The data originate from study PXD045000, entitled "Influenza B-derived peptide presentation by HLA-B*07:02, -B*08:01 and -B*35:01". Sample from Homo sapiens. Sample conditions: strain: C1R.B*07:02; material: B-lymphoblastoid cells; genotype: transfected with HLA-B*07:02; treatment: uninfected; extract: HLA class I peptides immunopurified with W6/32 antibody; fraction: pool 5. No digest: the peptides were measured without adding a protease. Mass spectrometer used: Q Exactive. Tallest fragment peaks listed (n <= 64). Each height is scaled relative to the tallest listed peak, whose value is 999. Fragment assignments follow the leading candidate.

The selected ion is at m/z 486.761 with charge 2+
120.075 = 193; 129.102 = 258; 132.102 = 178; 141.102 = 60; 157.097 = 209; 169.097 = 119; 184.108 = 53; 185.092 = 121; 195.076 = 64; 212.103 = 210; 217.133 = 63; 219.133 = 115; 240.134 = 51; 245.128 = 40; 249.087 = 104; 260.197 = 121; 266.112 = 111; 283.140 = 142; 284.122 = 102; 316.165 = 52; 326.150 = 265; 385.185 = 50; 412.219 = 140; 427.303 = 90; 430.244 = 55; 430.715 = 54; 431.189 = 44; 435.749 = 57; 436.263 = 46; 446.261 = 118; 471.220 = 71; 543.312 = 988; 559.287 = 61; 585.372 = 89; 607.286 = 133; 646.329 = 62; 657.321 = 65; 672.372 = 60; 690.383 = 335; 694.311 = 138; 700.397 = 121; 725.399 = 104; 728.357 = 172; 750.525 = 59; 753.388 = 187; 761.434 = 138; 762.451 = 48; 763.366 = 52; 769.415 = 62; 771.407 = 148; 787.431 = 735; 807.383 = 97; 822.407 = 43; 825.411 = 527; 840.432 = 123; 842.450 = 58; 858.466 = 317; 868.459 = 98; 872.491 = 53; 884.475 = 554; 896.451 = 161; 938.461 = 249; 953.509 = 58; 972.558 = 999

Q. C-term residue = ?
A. Leucine or isoleucine, L/I.

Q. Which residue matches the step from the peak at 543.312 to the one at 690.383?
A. Observed difference: 147.071. Matching residue: phenylalanine (F). Residue mass: 147.068.

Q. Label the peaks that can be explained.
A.
y(5)+	543.312
y(6)+	690.383
y(8)+	858.466
b(2)+	212.103
y(1)+	132.102
b(3)+	283.140
int PGEK	412.219
y(2)+	260.197
y(4)+	446.261
b(3)-NH3+	266.112
int PGE	284.122
b(2)-NH3+	195.076
y(6)-H2O+	672.372
a(2)+	184.108
int FPGE	431.189

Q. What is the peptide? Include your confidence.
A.
#1 NPAFPGEKL (high)
Likely co-fragmented peptide: FPASVHDSL, 2+, precursor 486.74. Ions: y(2)+ 219.133, b(2)+ 245.128, b(3)+ 316.165, y(4)+ 471.220, y(6)+ 657.321, y(7)+ 728.357, y(8)+ 825.411